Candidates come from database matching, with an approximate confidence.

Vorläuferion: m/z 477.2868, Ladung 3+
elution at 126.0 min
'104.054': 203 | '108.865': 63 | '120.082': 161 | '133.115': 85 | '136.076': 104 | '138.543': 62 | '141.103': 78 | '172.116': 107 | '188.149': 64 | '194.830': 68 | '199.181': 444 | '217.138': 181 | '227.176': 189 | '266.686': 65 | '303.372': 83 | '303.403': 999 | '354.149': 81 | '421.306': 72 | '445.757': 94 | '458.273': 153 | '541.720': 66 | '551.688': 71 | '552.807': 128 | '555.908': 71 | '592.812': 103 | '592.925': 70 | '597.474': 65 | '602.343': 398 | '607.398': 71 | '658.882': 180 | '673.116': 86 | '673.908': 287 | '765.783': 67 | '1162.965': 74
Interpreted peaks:
y4	458.273
y10²⁺	552.807
y11²⁺	602.343
y12²⁺	658.882
b2	227.176
a2	199.181
Likeliest peptide: LIVVDISPISVPR + a sodium ion in place of a proton (+21.982 Da) (site open) - 40%
Neutral mass: 1428.839 Da

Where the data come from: Origin (species): Drosophila melanogaster. Peptides were produced with trypsin as the protease. Fragmentation mode: HCD.